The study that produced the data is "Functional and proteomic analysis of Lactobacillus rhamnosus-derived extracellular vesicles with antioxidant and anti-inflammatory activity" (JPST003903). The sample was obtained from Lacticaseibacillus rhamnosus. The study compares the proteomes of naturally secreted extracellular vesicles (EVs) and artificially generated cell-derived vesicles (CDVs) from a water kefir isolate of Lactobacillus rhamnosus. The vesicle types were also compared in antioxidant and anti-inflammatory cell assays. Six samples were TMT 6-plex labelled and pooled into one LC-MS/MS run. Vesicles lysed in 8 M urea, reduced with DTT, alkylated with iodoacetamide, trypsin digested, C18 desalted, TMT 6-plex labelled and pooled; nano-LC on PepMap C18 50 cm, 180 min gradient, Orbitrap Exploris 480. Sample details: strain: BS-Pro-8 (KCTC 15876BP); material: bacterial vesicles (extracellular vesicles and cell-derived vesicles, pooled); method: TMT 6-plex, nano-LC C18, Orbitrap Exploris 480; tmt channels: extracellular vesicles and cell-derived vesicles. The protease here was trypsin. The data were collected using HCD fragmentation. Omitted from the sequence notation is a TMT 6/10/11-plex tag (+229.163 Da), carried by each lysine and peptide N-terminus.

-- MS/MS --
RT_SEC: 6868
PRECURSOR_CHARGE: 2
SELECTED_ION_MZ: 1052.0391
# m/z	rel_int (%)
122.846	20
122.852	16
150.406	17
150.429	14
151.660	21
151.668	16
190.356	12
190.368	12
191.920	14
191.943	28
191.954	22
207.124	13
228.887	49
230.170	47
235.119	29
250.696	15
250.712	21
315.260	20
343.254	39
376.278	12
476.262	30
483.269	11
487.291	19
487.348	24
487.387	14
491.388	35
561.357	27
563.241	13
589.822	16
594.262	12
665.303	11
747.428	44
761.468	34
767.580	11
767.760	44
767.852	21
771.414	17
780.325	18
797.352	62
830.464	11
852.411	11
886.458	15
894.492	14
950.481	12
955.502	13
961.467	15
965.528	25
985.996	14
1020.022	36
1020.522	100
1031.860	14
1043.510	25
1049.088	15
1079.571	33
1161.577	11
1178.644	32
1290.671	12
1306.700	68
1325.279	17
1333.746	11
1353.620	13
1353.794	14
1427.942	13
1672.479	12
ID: LFGAEFANVQPHSGSQAN
Probability correct: 90%
Modifications: only the fixed ones
Precursor mass error: +12.0 ppm
Explained intensity: 34%
Bond coverage: 11 of 17
Protein: Serine hydroxymethyltransferase (glyA, A0A171J9Q7)
Organism: Lacticaseibacillus rhamnosus
Neutral mass: 2102.064 Da
Specificity: one end was not made by the enzyme
Residues whose order the peaks leave open: F2-E5, P11-H12, S13-S15
Peak annotations: {"1306.700": "b10", "797.352": "y8", "230.170": "whole tag", "747.428": "b5", "343.254": "b1", "1079.571": "b8", "1178.644": "b9", "1043.510": "parent-NH3++", "965.528": "b7", "315.260": "a1", "780.325": "y8-NH3", "886.458": "b15++", "985.996": "b17++", "894.492": "b6", "563.241": "y6", "950.481": "b16++", "594.262": "PHSGSQ internal"}